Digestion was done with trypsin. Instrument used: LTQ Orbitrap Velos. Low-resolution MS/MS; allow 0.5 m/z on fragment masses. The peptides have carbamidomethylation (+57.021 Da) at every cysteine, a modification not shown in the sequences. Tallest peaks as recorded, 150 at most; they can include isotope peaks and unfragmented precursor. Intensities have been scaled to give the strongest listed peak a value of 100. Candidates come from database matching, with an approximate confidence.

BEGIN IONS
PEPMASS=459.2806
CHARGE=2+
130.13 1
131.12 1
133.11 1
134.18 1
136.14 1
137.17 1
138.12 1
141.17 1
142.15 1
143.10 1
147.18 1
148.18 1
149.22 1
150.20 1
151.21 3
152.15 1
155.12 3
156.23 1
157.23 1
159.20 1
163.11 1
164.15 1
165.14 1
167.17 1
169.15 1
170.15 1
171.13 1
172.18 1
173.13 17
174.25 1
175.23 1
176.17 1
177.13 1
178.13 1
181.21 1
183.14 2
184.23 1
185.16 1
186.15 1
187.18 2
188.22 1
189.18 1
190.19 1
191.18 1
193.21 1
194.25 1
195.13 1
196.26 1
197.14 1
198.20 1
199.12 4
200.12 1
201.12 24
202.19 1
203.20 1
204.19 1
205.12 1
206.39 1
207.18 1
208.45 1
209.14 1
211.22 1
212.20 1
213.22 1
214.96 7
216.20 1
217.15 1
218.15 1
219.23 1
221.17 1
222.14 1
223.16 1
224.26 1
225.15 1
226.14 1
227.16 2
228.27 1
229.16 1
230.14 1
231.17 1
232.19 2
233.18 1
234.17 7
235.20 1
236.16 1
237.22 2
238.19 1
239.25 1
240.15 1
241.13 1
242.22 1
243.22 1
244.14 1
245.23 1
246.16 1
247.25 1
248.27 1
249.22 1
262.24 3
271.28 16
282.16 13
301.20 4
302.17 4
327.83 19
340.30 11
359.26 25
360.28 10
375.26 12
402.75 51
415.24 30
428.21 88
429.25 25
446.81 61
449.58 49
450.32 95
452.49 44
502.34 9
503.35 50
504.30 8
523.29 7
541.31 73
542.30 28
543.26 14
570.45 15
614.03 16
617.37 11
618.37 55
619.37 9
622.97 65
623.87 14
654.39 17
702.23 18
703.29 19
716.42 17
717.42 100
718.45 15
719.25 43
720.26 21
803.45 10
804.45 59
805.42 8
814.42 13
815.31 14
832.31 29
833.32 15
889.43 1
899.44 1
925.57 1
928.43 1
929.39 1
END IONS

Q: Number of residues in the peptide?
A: 8 residues in total.

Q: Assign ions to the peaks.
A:
151.21 y(1)
173.13 a(2)
201.12 b(2)
282.16 b(3)-18
340.30 y(3)
359.26 y(6)(2+)
402.75 y(7)(2+)
415.24 b(4)
450.32 parent-18(2+)
503.35 y(4)
504.30 y(4)+i
617.37 b(6)-18
618.37 y(5)
619.37 y(5)+i
717.42 y(6)
718.45 y(6)+i
804.45 y(7)
805.42 y(7)+i

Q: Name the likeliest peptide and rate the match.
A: LSVDYGK[+4.0251]K[+4.0251] (prob. 99%)

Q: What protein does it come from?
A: Tubulin alpha-1A chain (TUBA1A, Q71U36), residues 157 to 164; it is shared, with other genes numbering 4.

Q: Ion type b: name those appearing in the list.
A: b2 and b4.

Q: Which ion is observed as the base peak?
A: The ion at m/z 717.42 is y(6), corresponding to the last 6 residues (VDYGKK), charge 1+.